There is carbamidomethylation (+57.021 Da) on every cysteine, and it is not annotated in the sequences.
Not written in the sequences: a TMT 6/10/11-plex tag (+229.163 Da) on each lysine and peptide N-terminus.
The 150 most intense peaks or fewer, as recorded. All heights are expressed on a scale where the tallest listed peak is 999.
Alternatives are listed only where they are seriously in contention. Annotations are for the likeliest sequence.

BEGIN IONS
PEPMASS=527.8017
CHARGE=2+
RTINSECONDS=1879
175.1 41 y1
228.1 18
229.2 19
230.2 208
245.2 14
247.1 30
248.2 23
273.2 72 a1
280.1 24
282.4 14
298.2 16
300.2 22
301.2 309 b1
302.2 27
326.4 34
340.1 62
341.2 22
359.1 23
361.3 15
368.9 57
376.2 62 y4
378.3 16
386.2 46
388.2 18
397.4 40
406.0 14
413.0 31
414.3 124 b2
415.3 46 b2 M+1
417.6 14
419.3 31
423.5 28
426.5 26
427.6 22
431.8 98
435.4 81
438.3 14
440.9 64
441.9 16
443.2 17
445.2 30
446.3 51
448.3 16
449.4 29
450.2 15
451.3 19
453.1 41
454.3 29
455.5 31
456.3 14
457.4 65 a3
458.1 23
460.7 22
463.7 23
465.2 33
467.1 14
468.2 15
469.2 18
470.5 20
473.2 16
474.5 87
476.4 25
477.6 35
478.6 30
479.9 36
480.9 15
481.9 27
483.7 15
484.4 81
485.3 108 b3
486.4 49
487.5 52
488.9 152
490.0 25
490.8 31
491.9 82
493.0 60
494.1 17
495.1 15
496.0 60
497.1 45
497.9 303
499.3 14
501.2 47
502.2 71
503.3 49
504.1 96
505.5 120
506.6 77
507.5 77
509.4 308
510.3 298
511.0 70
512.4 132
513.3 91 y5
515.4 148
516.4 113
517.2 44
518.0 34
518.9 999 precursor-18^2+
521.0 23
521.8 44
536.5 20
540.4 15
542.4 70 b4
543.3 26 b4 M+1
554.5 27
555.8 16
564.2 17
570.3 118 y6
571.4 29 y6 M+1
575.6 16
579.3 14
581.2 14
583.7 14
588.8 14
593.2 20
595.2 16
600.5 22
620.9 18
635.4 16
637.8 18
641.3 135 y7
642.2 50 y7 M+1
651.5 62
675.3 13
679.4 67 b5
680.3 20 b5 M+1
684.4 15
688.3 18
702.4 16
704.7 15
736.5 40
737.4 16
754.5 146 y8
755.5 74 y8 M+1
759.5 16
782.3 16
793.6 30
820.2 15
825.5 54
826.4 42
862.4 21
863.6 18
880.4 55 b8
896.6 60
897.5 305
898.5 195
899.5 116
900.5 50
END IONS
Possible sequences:
- ALAGHGGSR (99%)
Precursor mass error: +0.6 ppm; Explained intensity: 31%; Bonds covered: 6 of 8; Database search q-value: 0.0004; Protein: Neurofibromin (NF1, P21359); Location: 306-314

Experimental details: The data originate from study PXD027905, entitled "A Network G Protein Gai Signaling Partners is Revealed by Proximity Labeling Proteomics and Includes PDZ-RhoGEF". The sample was sourced from Homo sapiens. Proteolytic enzyme: trypsin. The instrument was Orbitrap Fusion, and the fragmentation method was CID. MS2 resolution: low (0.5 m/z tolerance).